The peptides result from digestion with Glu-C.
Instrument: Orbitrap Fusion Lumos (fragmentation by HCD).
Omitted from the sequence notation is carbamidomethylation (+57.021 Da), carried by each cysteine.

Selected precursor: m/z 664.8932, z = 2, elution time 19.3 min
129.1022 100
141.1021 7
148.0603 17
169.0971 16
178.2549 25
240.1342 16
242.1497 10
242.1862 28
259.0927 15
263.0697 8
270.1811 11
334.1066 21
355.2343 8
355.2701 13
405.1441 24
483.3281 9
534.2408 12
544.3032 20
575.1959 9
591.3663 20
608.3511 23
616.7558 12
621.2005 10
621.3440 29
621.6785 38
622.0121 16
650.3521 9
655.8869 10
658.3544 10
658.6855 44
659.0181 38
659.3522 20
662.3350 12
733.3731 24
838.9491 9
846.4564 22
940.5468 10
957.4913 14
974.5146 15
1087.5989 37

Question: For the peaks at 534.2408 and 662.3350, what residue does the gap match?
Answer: The observed gap, 128.0942, agrees with the residue mass of lysine (K), 128.0950.

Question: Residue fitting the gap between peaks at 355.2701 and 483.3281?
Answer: Measured gap 128.0580 versus residue mass 128.0586: a match to glutamine (Q).

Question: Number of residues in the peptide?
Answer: The peptide is 11 residues long.

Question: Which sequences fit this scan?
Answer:
1. LKLQLAKKEEE (confidence 99%)

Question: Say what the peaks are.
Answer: 148.0603: y1, 242.1862: b2, 259.0927: y2-H2O, 355.2343: internal LQL, 355.2701: b3, 483.3281: b4, 534.2408: y4, 544.3032: y9++, 591.3663: b10++, 608.3511: y10++, 655.8869: p-H2O++, 662.3350: y5, 733.3731: y6, 846.4564: y7, 957.4913: y8-NH3, 974.5146: y8, 1087.5989: y9

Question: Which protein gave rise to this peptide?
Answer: Myosin-10 (MYH10, P35580), residues 1081 to 1091.

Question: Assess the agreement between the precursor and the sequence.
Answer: theoretical_mz=664.8928; error=+0.5 ppm.

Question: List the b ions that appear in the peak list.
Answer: b2, b3, b4 and b10.